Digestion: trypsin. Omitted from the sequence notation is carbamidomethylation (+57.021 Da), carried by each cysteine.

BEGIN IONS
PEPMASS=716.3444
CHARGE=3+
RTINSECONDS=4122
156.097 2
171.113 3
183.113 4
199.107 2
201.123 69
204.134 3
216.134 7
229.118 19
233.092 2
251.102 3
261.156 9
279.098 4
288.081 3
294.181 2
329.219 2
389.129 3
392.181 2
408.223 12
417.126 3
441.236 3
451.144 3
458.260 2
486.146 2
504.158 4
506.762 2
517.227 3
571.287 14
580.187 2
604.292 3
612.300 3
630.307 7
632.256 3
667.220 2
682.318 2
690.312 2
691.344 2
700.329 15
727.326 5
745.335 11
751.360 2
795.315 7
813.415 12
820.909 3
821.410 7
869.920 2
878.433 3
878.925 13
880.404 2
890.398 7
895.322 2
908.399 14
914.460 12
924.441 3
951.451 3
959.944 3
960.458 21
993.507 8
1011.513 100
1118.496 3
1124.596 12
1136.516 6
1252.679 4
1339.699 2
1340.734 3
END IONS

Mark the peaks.
171.113 is int PT-CO | 199.107 is int PT | 201.123 is a2+ | 204.134 is y2+ | 216.134 is int SK | 229.118 is b2+ | 251.102 is int YD-CO | 261.156 is y3+ | 279.098 is int YD | 288.081 is int DGD | 329.219 is int SKI | 389.129 is int GDES | 392.181 is b3+ | 408.223 is y4+ | 417.126 is int DGDE | 441.236 is int PTIE | 451.144 is int YDGD | 458.260 is int ESKI | 571.287 is y5+ | 604.292 is int PTIEY | 682.318 is y6-H2O+ | 700.329 is y6+ | 751.360 is int PTIEYF | 813.415 is y7+ | 820.909 is y15++ | 895.322 is b8+ | 914.460 is y8+ | 993.507 is y9-H2O+ | 1011.513 is y9+ | 1118.496 is b10-H2O+ | 1124.596 is y10+ | 1136.516 is b10+

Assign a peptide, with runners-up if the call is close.
DLYDGDESKIPTIEYFGGK (99%)

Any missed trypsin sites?
No cut occurred after K9, so the count is 1.

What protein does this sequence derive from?
Fatty acid synthase subunit beta (SMACR_00840, A0A8S8ZKQ6), residues 1102 to 1120.

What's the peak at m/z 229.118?
Ion b2+ is the peak at m/z 229.118: the first 2 residues (DL), charge 1+.